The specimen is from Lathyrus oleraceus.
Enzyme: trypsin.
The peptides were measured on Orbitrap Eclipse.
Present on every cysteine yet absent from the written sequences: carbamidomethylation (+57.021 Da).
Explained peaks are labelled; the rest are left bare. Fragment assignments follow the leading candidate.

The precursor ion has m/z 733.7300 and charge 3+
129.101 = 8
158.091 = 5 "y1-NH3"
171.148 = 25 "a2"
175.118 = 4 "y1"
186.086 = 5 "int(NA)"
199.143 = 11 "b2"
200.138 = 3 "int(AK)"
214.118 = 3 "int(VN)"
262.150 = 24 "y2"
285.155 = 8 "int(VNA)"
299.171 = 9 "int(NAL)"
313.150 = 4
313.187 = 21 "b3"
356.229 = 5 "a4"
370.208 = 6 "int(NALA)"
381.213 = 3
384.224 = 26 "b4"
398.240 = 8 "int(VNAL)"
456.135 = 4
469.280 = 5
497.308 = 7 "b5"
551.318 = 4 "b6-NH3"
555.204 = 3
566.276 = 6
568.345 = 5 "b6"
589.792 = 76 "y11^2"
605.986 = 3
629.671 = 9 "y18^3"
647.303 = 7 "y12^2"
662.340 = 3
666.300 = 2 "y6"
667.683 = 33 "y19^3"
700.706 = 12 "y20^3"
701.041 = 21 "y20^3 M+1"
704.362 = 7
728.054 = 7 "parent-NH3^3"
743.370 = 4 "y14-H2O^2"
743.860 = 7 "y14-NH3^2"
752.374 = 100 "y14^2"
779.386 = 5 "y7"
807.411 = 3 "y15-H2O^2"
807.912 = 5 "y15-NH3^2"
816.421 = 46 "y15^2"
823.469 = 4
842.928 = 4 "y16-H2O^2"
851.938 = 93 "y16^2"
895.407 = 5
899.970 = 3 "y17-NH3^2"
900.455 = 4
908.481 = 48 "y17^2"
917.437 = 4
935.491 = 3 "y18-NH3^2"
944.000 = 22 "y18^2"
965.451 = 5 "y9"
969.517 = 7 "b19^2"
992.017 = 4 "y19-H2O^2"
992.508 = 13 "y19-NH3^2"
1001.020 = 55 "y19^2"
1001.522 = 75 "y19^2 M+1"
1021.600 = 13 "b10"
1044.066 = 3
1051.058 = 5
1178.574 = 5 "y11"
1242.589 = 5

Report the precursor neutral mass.
2198.168 Da, where the mass equals 3 times (m/z − 1.00728).

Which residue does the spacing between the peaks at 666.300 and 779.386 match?
The residue matching the gap of 113.086 is leucine or isoleucine (L/I), residue mass 113.084.

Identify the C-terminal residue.
Arginine, i.e. R.

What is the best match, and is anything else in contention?
VVNALAKPIDGRGEISTSESR
Match confidence: 0.99